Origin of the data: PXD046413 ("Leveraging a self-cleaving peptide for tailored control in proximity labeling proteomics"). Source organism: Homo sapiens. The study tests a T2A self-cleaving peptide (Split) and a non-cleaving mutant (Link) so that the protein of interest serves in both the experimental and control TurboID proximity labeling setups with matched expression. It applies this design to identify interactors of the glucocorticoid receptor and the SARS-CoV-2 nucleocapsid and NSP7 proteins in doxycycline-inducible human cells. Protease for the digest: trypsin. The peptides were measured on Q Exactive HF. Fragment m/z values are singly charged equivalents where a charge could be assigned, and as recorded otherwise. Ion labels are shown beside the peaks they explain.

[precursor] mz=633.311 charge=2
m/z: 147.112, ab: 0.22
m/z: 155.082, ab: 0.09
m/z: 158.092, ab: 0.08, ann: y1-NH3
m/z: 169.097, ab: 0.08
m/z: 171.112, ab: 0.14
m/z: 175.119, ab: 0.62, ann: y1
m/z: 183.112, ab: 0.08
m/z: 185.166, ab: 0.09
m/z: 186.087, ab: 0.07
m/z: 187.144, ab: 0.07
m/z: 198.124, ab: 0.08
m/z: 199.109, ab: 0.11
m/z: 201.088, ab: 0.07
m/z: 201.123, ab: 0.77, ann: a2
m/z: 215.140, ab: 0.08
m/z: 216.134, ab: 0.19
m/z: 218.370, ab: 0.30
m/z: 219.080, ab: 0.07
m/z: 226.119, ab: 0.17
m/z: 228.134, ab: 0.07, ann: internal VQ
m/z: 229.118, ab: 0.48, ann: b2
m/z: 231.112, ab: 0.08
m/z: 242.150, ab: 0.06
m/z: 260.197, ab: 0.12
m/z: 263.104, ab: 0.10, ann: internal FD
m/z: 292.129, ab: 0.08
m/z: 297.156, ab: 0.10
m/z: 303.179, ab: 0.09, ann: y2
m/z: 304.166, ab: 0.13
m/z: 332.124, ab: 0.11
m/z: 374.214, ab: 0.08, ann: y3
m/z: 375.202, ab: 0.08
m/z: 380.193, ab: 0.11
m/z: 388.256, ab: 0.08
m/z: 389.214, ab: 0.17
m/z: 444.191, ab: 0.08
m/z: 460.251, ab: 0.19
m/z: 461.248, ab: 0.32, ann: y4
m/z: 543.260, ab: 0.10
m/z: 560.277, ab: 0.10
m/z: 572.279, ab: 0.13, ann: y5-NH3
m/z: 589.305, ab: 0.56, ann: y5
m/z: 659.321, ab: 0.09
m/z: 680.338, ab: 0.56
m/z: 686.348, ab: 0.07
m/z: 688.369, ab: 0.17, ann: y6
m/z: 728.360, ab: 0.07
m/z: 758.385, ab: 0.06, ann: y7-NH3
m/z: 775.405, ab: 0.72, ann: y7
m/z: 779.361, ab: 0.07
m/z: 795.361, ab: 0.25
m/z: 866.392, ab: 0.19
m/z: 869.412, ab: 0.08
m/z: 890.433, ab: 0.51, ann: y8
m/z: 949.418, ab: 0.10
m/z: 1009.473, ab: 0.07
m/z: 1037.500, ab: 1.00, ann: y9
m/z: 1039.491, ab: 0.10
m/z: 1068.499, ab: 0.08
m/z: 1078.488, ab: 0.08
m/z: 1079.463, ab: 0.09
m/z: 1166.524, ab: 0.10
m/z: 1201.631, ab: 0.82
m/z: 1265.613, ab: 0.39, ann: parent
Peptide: VEFDSVQSAQR (high)
Chemical formula: C53H84N16O20 | Calculated mass: 1264.6048 Da | Matched intensity: 49% | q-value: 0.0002 | Source protein: Heterogeneous nuclear ribonucleoprotein L (HNRNPL, P14866) | Residues: 236-246 | Organism: Homo sapiens | Precursor neutral mass: 1264.607 Da | Stretches of unproven order: V1-E2